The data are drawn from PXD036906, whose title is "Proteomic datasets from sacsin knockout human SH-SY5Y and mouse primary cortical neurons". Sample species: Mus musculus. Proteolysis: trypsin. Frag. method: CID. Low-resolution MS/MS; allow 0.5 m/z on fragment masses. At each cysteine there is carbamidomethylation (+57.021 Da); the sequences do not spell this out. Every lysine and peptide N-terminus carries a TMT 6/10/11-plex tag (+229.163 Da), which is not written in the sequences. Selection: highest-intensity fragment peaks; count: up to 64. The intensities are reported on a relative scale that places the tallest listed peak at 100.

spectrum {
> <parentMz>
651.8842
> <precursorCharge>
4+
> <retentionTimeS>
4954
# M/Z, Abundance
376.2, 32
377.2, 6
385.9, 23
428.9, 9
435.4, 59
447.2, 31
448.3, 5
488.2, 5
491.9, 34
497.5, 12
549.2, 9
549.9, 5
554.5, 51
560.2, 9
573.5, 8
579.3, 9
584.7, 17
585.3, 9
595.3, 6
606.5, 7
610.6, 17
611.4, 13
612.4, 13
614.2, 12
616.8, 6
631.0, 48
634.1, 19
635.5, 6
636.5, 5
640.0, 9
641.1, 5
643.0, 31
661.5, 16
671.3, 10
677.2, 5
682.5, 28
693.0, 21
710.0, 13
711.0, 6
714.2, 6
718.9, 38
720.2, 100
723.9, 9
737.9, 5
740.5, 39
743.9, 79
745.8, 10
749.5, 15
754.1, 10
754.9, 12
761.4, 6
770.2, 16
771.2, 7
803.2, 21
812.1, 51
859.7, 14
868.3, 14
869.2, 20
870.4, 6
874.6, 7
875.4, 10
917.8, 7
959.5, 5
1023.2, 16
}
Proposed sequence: SLQLVVLDADTINHPAQLAK
Confidence: 99%
Close rivals: none in contention
Modifications: only the fixed ones
Share of listed intensity explained: 36%
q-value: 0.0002
From protein: Voltage-dependent L-type calcium channel subunit beta-3 (Cacnb3, P54285)
Order not fixed by the main ion series: S1-L4, D8-A9, N13-H14, P15-Q17
Ions assigned:
376.2	y1+
447.2	y2+
560.2	y3+
428.9	y6++
554.5	y8++
661.5	y10++
718.9	y11++
812.1	y13++
868.3	y14++
579.3	y14+++
917.8	y15++
612.4	y15+++
671.3	b4+
770.2	b5+
693.0	b11++
749.5	b12++
1023.2	b17++
740.5	b12-H2O++
377.2	y1+ isotope
448.3	y2+ isotope
771.2	b5+ isotope